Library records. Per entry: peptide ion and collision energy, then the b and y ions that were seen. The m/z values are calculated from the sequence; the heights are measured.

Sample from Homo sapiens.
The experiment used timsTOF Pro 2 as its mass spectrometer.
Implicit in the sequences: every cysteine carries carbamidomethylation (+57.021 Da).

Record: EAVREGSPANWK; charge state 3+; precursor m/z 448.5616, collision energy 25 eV
[
	picco 308.166 int. 57 y_5++
	picco 333.192 int. 43 y_2
	picco 447.235 int. 65 y_3
	picco 518.272 int. 54 y_4
	picco 522.765 int. 46 y_9++
	picco 572.299 int. 55 y_10++
	picco 585.299 int. 24 b_5
	picco 607.817 int. 60 y_11++
	picco 615.325 int. 100 y_5
	picco 642.321 int. 19 b_6
	picco 702.357 int. 37 y_6
	picco 729.353 int. 38 b_7
	picco 888.421 int. 26 y_8
]

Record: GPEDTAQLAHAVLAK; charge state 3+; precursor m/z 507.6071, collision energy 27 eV
[
	picco 218.150 int. 33 y_2
	picco 284.124 int. 44 b_3
	picco 319.703 int. 40 y_6++
	picco 399.151 int. 35 b_4
	picco 411.763 int. 29 y_8++
	picco 501.340 int. 41 y_5
	picco 511.311 int. 38 y_10++
	picco 546.259 int. 37 b_11++
	picco 561.835 int. 47 y_11++
	picco 571.236 int. 18 b_6
	picco 595.794 int. 35 b_12++
	picco 619.349 int. 37 y_12++
	picco 638.398 int. 30 y_6
	picco 683.870 int. 100 y_13++
	picco 699.294 int. 18 b_7
	picco 709.436 int. 49 y_7
	picco 812.378 int. 33 b_8
	picco 822.520 int. 44 y_8
	picco 950.578 int. 24 y_9
	picco 1020.474 int. 10 b_10
	picco 1021.615 int. 22 y_10
]

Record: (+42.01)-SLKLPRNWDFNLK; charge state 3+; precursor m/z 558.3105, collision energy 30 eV
[
	picco 369.237 int. 57 b_6++
	picco 374.240 int. 57 y_3
	picco 484.313 int. 38 b_4
	picco 521.308 int. 42 y_4
	picco 546.783 int. 38 y_8++
	picco 576.812 int. 49 b_9++
	picco 595.309 int. 77 y_9++
	picco 636.335 int. 36 y_5
	picco 650.346 int. 48 b_10++
	picco 651.851 int. 100 y_10++
	picco 707.367 int. 38 b_11++
	picco 715.899 int. 73 y_11++
	picco 763.909 int. 48 b_12++
	picco 772.441 int. 32 y_12++
	picco 851.510 int. 20 b_7
	picco 936.457 int. 22 y_7
	picco 1152.616 int. 12 b_9
	picco 1189.611 int. 25 y_9
	picco 1299.684 int. 30 b_10
]

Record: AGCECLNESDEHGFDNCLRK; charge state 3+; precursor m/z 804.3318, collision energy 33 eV
[
	picco 289.096 int. 57 b_3
	picco 418.139 int. 35 b_4
	picco 573.777 int. 48 y_9++
	picco 578.170 int. 37 b_5
	picco 690.372 int. 25 y_5
	picco 691.254 int. 64 b_6
	picco 695.812 int. 28 y_11++
	picco 739.328 int. 54 y_12++
	picco 803.798 int. 59 b_14++
	picco 803.849 int. 86 y_13++
	picco 805.297 int. 39 b_7
	picco 860.871 int. 36 y_14++
	picco 861.312 int. 45 b_15++
	picco 917.413 int. 46 y_15++
	picco 997.428 int. 100 y_16++
	picco 1061.949 int. 43 y_17++
	picco 1136.398 int. 25 b_10
	picco 1146.547 int. 30 y_9
	picco 1275.590 int. 29 y_10
	picco 1402.500 int. 38 b_12
]